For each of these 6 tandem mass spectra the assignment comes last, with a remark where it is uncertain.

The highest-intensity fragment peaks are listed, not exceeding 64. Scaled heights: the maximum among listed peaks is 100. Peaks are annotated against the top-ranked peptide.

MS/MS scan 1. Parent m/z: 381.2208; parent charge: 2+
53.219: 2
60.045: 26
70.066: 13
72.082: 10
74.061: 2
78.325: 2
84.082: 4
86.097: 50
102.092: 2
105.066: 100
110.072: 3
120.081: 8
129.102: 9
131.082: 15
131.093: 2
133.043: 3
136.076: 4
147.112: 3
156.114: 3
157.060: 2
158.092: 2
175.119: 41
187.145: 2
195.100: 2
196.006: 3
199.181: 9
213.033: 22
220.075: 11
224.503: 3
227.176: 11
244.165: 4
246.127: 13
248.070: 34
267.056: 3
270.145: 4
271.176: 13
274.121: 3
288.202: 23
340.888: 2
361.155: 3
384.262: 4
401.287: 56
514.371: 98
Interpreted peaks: none
Interpretation: not identified

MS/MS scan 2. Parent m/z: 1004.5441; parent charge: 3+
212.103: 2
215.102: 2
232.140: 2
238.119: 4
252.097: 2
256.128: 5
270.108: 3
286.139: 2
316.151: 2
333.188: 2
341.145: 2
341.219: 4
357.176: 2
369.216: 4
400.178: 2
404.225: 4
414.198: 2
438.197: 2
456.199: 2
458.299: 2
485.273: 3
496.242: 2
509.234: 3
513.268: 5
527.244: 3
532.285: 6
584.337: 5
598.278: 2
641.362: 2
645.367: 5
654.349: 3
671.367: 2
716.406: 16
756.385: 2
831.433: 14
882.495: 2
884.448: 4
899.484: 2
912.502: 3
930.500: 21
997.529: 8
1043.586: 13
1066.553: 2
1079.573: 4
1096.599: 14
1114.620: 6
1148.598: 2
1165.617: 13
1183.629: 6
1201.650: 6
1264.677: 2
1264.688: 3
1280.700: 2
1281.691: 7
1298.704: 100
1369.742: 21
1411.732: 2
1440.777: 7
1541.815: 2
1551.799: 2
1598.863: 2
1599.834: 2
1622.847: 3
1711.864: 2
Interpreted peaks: none
Interpretation: unknown

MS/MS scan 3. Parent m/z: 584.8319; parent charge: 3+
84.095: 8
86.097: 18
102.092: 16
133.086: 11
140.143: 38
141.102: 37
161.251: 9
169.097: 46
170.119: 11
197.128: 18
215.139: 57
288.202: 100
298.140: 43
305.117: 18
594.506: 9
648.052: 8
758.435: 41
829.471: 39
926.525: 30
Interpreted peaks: none
Interpretation: unknown

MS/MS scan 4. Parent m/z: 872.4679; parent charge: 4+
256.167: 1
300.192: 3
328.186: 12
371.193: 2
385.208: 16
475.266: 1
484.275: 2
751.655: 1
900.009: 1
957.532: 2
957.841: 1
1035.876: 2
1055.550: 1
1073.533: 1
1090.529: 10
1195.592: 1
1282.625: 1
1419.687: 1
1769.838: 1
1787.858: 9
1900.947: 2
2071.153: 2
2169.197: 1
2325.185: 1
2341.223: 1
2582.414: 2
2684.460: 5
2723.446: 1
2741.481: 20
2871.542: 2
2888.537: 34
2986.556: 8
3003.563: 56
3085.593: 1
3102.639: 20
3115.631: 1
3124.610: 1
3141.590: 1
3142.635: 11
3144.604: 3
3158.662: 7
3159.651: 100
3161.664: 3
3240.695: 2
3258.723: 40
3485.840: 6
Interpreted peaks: none
Interpretation: not identified

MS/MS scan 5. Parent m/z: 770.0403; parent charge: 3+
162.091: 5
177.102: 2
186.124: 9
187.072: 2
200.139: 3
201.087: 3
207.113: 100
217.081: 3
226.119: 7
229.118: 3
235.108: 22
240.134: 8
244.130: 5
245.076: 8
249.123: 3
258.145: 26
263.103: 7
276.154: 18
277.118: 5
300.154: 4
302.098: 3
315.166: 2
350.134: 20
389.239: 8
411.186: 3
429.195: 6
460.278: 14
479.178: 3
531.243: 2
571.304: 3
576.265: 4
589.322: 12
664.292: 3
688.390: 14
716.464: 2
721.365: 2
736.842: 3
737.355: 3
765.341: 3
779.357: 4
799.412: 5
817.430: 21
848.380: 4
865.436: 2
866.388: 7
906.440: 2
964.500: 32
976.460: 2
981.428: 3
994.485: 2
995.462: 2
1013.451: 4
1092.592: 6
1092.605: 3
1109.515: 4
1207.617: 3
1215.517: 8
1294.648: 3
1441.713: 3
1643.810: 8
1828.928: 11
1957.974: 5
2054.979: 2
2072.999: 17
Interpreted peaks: none
Interpretation: not identified

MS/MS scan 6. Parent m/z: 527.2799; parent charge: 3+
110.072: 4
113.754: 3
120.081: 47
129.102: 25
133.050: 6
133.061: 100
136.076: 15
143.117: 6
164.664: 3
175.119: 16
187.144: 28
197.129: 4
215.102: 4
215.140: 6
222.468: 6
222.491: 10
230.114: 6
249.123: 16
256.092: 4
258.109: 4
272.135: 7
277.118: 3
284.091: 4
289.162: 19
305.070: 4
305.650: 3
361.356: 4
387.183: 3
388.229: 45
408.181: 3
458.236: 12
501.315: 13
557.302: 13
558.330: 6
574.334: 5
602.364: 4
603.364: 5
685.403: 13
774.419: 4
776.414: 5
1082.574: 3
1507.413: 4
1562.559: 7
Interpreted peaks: none
Interpretation: not identified

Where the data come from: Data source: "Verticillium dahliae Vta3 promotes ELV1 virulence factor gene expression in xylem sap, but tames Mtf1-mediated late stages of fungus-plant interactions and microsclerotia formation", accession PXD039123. Taxonomy: Verticillium dahliae JR2. The digest was prepared with trypsin. The experiment used Q Exactive HF as its mass spectrometer. Peaks come from MaxQuant's processed lists, in which most multiply charged fragments are given as 1+.